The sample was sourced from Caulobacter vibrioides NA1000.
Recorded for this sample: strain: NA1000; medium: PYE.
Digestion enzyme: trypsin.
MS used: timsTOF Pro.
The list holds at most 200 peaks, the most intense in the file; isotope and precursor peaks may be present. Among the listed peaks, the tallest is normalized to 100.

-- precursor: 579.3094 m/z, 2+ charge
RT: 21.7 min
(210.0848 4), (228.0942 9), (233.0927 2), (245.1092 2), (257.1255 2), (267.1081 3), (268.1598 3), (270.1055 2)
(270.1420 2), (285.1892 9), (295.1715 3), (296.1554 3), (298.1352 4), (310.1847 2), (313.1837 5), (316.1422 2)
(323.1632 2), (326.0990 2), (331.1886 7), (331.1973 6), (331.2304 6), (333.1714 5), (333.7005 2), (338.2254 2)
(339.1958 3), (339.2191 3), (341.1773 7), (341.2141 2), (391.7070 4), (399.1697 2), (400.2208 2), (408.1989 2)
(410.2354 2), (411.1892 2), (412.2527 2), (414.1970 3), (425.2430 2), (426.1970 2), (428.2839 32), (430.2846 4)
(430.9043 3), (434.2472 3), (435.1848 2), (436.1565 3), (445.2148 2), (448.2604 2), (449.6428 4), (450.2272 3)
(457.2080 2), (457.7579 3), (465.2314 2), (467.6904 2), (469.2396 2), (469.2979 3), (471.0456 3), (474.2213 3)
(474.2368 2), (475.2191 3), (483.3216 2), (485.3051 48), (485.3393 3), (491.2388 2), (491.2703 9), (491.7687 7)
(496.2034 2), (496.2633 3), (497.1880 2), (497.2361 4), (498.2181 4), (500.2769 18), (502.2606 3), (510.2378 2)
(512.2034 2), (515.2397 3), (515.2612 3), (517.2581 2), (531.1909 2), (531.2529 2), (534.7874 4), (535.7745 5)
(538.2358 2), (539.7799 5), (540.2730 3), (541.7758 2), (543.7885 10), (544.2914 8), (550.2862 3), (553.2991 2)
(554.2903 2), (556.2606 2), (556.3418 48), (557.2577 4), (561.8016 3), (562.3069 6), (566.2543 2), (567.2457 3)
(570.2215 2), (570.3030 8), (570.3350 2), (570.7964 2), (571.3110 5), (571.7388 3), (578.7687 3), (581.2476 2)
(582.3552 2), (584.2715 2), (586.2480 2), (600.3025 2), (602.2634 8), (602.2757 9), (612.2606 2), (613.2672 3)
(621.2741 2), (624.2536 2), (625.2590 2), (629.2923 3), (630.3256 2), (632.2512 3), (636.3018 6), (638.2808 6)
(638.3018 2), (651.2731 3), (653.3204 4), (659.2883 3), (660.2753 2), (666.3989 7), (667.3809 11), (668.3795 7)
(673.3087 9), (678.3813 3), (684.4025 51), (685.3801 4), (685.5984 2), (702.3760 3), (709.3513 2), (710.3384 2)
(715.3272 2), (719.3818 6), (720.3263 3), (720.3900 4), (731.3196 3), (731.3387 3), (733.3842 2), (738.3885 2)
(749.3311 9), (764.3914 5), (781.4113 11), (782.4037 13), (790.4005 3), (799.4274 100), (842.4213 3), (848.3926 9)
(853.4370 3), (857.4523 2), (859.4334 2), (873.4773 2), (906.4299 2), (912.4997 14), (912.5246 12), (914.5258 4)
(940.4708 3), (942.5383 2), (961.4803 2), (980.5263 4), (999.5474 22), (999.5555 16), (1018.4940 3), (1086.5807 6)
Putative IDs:
1. ASSLDQAGPIAK | 99%
Formula: C49H84N14O18; Precursor error: -3.9 ppm; Bond coverage: 10 of 11; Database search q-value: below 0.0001; Measured neutral mass: 1156.604 Da
Interpreted peaks: 331.23 y3, 428.28 y4, 485.31 y5, 556.34 y6, 684.40 y7, 799.43 y8, 400.22 y8++, 912.52 y9, 999.55 y10, 500.28 y10++, 1086.58 y11, 543.79 y11++, 474.22 b5, 602.28 b6, 673.31 b7, 940.47 b10, 667.38 y7-NH3, 781.41 y8-H2O, 782.40 y8-NH3, 391.71 y8-NH3++, 491.27 y10-H2O++, 534.79 y11-H2O++, 228.09 b3-H2O, 341.18 b4-H2O, 584.27 b6-H2O, 570.30 p-H2O++, 570.80 p-NH3++, 257.13 internal-QAG, 491.77 y10-H2O++ isotope, 544.29 y11++ isotope, 668.38 y7-NH3 isotope